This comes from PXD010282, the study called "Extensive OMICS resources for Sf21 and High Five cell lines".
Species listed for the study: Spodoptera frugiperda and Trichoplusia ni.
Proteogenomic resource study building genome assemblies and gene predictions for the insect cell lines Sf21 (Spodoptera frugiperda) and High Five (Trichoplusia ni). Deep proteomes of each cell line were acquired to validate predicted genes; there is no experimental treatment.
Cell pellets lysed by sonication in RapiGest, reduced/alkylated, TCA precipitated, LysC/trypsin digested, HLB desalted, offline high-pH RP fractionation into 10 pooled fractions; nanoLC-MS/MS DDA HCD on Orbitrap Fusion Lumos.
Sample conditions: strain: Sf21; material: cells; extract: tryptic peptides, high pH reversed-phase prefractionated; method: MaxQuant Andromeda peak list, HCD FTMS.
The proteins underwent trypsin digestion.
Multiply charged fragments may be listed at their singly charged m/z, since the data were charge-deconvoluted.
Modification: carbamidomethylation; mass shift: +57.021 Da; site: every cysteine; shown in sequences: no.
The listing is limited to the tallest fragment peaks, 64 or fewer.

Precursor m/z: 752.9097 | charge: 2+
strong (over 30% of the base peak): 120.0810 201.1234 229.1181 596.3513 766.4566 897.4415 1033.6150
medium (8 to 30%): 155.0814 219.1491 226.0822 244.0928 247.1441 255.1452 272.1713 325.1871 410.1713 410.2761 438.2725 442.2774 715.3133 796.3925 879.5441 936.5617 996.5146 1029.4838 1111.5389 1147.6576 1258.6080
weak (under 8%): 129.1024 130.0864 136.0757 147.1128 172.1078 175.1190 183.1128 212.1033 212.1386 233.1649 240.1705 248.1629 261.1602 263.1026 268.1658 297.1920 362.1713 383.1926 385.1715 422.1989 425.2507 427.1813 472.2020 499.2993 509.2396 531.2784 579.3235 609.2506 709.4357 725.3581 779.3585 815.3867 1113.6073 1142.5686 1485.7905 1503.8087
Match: DLENPGLGIPGGLPR (0.99)
Mods: none; Theoretical neutral mass: 1503.8045 Da; Precursor mass error: +0.2 ppm; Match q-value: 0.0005; Measured neutral mass: 1503.805 Da
Fragment assignments:
- internal-PG, 155.0814
- y1, 175.1190
- a2, 201.1234
- internal-NP, 212.1033
- internal-EN-H2O, 226.0822
- b2, 229.1181
- internal-EN, 244.0928
- y2-NH3, 255.1452
- internal-PGL, 268.1658
- y2, 272.1713
- internal-PGLG, 325.1871
- y4-NH3, 425.2507
- internal-PGLGI, 438.2725
- y4, 442.2774
- b4, 472.2020
- y5, 499.2993
- y6-NH3, 579.3235
- y6, 596.3513
- b6-NH3, 609.2506
- y7, 709.4357
- y8, 766.4566
- b8-NH3, 779.3585
- y9, 879.5441
- y10, 936.5617
- y11, 1033.6150
- y12, 1147.6576